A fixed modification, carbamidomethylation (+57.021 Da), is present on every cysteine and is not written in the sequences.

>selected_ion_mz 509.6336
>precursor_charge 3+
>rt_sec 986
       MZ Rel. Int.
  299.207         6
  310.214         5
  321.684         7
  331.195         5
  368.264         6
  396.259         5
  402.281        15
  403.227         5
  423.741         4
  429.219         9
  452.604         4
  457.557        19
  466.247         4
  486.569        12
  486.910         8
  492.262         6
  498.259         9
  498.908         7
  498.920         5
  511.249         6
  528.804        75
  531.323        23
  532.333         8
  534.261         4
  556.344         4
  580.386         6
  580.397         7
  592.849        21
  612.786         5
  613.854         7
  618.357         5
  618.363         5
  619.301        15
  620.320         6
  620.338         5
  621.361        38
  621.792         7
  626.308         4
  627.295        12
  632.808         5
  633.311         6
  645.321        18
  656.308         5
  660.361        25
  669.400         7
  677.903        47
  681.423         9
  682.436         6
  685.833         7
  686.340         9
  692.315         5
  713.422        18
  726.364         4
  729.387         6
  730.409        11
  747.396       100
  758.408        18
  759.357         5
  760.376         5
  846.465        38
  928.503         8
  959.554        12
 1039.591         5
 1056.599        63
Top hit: TAIGKPLVSEEVRK
Certainty: likely
Alternative assignments: TALGKPLVSEEVRK (unlikely)
Mass alone cannot separate the I and L versions.
Peak identities, assuming the first: 747.396 -> y6; 528.804 -> y9²⁺; 1056.599 -> y9; 677.903 -> y12²⁺; 621.361 -> y11²⁺; 846.465 -> y7; 660.361 -> y5; 531.323 -> y4; 592.849 -> y10²⁺; 713.422 -> y13²⁺; 402.281 -> y3; 959.554 -> y8; 681.423 -> b7; 321.684 -> y5-H2O²⁺; 299.207 -> int(IGK); 729.387 -> y6-H2O; 396.259 -> int(IGKP); 310.214 -> int(PLV)

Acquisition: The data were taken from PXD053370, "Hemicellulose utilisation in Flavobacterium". The origin of the sample is Flavobacterium sp. F52. Sample details: strain: DSM2064 (UW101); material: whole cells; medium: minimal A medium with glucose. Peptides were produced with trypsin as the protease. Run on Orbitrap Fusion.